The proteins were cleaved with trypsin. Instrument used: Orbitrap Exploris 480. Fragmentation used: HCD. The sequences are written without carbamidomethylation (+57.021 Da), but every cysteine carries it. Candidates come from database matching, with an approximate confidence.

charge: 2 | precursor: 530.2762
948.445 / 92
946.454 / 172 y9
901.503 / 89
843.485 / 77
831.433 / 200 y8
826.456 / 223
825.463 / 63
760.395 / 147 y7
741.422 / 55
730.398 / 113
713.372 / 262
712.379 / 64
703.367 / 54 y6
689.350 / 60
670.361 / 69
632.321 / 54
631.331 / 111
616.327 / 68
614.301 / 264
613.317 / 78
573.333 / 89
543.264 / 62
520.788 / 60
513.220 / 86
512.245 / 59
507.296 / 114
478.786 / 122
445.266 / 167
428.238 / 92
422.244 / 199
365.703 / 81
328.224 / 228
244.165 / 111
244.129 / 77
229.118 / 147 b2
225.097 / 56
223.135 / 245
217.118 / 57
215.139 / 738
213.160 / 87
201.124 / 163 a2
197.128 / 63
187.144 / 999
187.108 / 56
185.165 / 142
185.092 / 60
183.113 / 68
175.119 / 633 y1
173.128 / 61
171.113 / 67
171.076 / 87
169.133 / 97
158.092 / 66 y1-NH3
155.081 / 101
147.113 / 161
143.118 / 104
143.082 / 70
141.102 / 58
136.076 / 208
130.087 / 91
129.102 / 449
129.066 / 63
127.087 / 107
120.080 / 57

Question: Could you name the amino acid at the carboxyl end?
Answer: Arginine, i.e. R.

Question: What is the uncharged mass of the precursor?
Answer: M = (m/z − 1.00728) × 2 = 1058.538 Da.

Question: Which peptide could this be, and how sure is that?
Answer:
1) LDAGSNEVVR [near certain, 99%]

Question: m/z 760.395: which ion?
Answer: The peak at m/z 760.395 is the ion y7, which here means the last 7 residues (GSNEVVR), charge 1+.

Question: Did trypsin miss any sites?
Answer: None.

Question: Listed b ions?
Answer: b2.